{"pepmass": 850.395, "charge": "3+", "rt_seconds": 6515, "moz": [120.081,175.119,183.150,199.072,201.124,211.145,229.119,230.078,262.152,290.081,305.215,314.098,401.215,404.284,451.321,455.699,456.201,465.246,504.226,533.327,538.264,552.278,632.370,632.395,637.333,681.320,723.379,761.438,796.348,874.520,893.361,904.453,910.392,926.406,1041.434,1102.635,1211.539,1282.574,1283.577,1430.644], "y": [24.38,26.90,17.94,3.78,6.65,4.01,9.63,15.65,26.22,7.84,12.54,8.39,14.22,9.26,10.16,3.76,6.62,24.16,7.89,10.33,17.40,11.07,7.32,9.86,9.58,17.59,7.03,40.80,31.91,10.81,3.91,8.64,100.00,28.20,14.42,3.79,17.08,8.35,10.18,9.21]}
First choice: [+304.2071]-C[+57.0215]SEDNPLFAGIDC[+57.0215]EVFESR
Probability: 99%
Modifications: a TMTpro tag on the N-terminus, carbamidomethylation on C1 and carbamidomethylation on C13; Calculated monoisotopic mass: 2548.1535 Da; Matched intensity: 72%; Cleavages seen: 13 of 18; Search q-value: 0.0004; Species: Rattus norvegicus; Neutral mass: 2548.163 Da
Assigned peaks: immonium F at 120.081, y_1 at 175.119, internal PL-CO at 183.150, internal ID-CO at 201.124, internal PL at 211.145, internal ID at 229.119, internal DN at 230.078, y_2 at 262.152, internal C[+57.0215]E at 290.081, whole tag at 305.215, b_1 at 465.246, y_4 at 538.264, b_2 at 552.278, y_5 at 637.333, b_3 at 681.320, b_4 at 796.348, b_5-NH3 at 893.361, b_5 at 910.392, y_7 at 926.406, y_8 at 1041.434, y_10 at 1211.539, y_11 at 1282.574, y_11 13C at 1283.577

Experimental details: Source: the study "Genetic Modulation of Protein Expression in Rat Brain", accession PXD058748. Taxon: Rattus norvegicus. Recorded for this sample: material: whole brain. Protein digestion was performed with trypsin. Spectra were acquired by HCD fragmentation; the instrument was Orbitrap Fusion.